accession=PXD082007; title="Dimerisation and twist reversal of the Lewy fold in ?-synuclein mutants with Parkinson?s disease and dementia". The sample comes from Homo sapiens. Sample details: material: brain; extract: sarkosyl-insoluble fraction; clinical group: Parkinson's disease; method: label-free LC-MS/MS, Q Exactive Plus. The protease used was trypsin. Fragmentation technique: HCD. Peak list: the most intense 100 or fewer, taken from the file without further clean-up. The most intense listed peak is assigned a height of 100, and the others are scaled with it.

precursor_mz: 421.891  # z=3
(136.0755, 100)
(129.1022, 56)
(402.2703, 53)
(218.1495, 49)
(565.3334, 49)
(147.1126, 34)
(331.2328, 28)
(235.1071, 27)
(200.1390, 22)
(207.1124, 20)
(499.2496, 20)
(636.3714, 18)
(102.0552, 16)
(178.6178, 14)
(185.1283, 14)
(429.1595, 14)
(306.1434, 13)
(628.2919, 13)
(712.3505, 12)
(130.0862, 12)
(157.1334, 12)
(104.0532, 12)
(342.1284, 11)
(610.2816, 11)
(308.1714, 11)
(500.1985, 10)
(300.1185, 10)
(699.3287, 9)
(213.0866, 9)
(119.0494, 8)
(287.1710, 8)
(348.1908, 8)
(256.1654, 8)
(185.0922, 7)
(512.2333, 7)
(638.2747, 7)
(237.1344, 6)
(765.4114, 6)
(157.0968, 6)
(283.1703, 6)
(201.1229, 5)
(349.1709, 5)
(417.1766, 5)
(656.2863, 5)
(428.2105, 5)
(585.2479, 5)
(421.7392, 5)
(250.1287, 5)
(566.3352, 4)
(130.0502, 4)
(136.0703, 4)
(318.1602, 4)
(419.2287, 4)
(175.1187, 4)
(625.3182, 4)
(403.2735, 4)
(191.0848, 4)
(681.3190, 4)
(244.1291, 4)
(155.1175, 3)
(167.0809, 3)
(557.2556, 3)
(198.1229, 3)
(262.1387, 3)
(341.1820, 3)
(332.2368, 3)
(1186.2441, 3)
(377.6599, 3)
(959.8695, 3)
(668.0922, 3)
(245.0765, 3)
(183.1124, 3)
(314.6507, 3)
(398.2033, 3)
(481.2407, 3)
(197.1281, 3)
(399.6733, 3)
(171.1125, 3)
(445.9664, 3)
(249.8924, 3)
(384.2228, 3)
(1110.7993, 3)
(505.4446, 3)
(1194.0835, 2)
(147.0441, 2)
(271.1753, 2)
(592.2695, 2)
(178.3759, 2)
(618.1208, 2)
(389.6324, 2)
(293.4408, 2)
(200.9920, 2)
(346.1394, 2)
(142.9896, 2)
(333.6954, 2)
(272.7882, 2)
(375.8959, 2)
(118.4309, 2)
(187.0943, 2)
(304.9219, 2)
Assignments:
147.1126,y1
218.1495,y2
331.2328,y3
402.2703,y4
565.3334,y5
283.1703,y5^2
636.3714,y6
765.4114,y7
200.1390,b2
287.1710,b3
384.2228,b4
499.2496,b5
250.1287,b5^2
628.2919,b6
314.6507,b6^2
699.3287,b7
129.1022,y1-18
130.0862,y1-17
201.1229,y2-17
183.1124,b2-17
481.2407,b5-18
610.2816,b6-18
681.3190,b7-18
157.0968,int. SP-28
157.1334,int. AI-28
167.0809,int. SP-18
185.0922,int. SP
185.1283,int. AI
207.1124,int. AY-28
213.0866,int. PD
235.1071,int. AY
245.0765,int. DE
256.1654,int. AIA
300.1185,int. SPD
306.1434,int. AYA
342.1284,int. PDE
348.1908,int. YAI
419.2287,int. AYAI
428.2105,int. KSPD
429.1595,int. SPDE
102.0552,immonium E
136.0755,immonium Y
332.2368,y3 M+1
403.2735,y4 M+1
566.3352,y5 M+1
Candidates:
#1 AKSPDEAYAIAK (near certain)
Chemical formula: C56H90N14O19
Monoisotopic mass: 1262.6507 Da
Share of listed intensity explained: 76%
Bond coverage: 10 of 11
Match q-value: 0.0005
Organism: Homo sapiens
Termini: one end was not made by the enzyme
Residues the ladder does not order: A1-K2